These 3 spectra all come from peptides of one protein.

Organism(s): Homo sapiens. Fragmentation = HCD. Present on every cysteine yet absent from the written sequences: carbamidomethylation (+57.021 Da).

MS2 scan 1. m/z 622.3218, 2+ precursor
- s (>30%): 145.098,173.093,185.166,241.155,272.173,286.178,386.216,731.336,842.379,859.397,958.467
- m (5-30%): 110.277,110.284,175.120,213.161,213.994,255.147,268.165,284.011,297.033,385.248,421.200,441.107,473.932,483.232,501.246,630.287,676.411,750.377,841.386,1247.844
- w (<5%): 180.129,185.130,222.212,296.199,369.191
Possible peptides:
1) TALVQTEDNPR - high, 99%
Fragment ions:
175.120  y1
272.173  y2
386.216  y3
501.246  y4
630.287  y5
731.336  y6
859.397  y7
958.467  y8
173.093  b2
286.178  b3
385.248  b4
255.147  y2-17
369.191  y3-17
483.232  y4-18
842.379  y7-17
421.200  y7-18^2
268.165  b3-18
145.098  a2
185.130  AL internal
185.166  LV-28 internal
213.161  LV internal

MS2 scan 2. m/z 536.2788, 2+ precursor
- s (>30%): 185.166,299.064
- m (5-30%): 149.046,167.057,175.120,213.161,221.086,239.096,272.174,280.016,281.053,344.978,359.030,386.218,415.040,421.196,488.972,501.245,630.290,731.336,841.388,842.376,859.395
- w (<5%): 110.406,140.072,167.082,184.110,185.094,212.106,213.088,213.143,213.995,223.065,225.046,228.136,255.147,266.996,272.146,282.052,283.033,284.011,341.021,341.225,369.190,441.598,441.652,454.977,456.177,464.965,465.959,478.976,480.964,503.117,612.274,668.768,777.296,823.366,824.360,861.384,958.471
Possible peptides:
1) LVQTEDNPR - high, 99%
Fragment ions:
175.120  y1
272.174  y2
386.218  y3
501.245  y4
630.290  y5
731.336  y6
859.395  y7
958.471  y8
213.161  b2
341.225  b3
255.147  y2-17
369.190  y3-17
612.274  y5-18
841.388  y7-18
842.376  y7-17
421.196  y7-18^2
185.166  a2
184.110  NP-28 internal
212.106  NP internal
228.136  VQ internal
456.177  EDNP internal

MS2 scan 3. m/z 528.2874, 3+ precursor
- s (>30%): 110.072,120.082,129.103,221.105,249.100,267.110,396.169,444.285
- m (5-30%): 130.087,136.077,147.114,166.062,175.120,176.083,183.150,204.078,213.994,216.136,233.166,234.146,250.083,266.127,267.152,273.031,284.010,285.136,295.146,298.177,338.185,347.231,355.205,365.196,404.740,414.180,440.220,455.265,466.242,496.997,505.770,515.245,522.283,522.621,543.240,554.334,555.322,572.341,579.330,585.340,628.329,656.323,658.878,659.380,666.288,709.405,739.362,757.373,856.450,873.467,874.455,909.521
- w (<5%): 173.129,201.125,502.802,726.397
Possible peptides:
1) EHFFLTVHQPLSK - high, 99%
Fragment ions:
147.114  y1
234.146  y2
347.231  y3
444.285  y4
572.341  y5
709.405  y6
355.205  y6^2
404.740  y7^2
909.521  y8
455.265  y8^2
585.340  y10^2
658.878  y11^2
267.110  b2
414.180  b3
874.455  b7
129.103  y1-18
130.087  y1-17
216.136  y2-18
554.334  y5-18
555.322  y5-17
502.802  y9-18^2
249.100  b2-18
396.169  b3-18
543.240  b4-18
656.323  b5-18
757.373  b6-18
856.450  b7-18
522.283  parent-18^3
173.129  TV-28 internal
201.125  TV internal
266.127  HQ internal
267.152  FF-28 internal
285.136  HF internal
295.146  FF internal
298.177  PLS internal
338.185  TVH internal
365.196  VHQ internal
466.242  TVHQ internal
110.072  imm. H
120.082  imm. F
522.621  parent-18^3 isotope
659.380  y11^2 isotope

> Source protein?
Proepiregulin (EREG, O14944).

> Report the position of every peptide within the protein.
TALVQTEDNPR (49-59), LVQTEDNPR (51-59), EHFFLTVHQPLSK (104-116).

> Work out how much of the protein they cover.
Sequence coverage is 14% (24 of 169 residues).